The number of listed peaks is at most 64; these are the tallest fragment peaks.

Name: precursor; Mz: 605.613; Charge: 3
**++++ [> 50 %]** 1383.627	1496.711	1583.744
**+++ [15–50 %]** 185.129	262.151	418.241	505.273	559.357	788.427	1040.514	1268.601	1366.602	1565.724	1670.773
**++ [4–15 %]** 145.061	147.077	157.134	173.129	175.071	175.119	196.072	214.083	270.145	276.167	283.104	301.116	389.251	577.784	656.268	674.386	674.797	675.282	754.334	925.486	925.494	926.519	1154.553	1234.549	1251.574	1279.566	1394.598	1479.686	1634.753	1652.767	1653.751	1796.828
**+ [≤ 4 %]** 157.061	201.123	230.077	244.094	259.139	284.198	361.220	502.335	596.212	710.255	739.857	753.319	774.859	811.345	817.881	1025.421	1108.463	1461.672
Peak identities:
175.119,y1
276.167,y2
389.251,y3
502.335,y4
559.357,y5
674.386,y6
788.427,y7
925.486,y8
1040.514,y9
1154.553,y10
577.784,y10^2+
1268.601,y11
1383.627,y12
1496.711,y13
1583.744,y14
1670.773,y15
145.061,b2
259.139,y2-17
1251.574,y11-17
1366.602,y12-17
1479.686,y13-17
739.857,y13-18^2+
1565.724,y14-18
1652.767,y15-18
1653.751,y15-17
214.083,b3-18
301.116,b4-18
147.077,internal SS-28
157.061,internal SS-18
173.129,internal SL-28
175.071,internal SS
201.123,internal SL
230.077,internal DN
284.198,internal GLL
Proposed peptide: GSSSLDNNDHNDGLLTR (confident)
Modifications: none; Molecular formula: C71H115N25O31; Monoisotopic mass: 1813.8191 Da; Intensity explained: 71%; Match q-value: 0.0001; Measured neutral mass: 1813.817 Da; Residues the ladder does not order: G1-S2

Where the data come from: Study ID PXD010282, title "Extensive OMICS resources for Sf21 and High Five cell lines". Species in the dataset: Spodoptera frugiperda and Trichoplusia ni. Recorded for this sample: strain: High Five; material: cells; extract: tryptic peptides, high pH reversed-phase prefractionated; method: MaxQuant Andromeda peak list, HCD FTMS. The digesting enzyme was trypsin. Charge deconvolution was applied to those fragments whose charge was readable.